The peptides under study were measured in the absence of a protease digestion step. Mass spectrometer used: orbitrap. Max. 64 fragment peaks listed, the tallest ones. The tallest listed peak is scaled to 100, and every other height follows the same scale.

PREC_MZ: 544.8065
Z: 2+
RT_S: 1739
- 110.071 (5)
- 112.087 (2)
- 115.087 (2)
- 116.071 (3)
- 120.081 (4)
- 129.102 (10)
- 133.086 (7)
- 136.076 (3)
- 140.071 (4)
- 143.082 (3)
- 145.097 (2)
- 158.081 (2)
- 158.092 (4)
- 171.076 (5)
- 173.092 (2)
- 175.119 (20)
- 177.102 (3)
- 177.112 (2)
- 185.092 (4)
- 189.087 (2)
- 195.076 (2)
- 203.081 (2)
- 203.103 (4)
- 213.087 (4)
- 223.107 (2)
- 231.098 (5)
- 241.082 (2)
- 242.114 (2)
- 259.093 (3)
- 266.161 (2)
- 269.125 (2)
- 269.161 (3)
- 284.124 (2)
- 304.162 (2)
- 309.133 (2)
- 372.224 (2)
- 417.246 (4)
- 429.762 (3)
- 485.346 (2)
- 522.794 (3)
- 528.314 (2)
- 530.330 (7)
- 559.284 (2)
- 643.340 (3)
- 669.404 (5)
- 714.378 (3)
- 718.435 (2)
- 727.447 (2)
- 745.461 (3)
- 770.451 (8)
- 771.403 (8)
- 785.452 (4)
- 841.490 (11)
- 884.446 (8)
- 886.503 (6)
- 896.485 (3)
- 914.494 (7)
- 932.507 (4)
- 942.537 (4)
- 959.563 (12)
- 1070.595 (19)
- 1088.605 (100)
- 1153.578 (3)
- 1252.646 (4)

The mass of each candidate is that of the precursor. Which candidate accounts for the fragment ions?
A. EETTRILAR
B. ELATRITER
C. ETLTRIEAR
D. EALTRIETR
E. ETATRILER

Best fit: E

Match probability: 99%
Assigned peaks:
ion	m/z
immonium R-NH3	112.087
y1-NH3	158.092
y1	175.119
a2	203.103
b2-H2O	213.087
b2	231.098
b3-H2O	284.124
y2	304.162
y3	417.246
y7^2+	429.762
y4	530.330
b5	559.284
y5-NH3	669.404
y6-NH3	770.451
b7	785.452
y7-NH3	841.490
a8	886.503
b8-H2O	896.485
b8	914.494
y8-NH3	942.537
y8	959.563
p	1088.605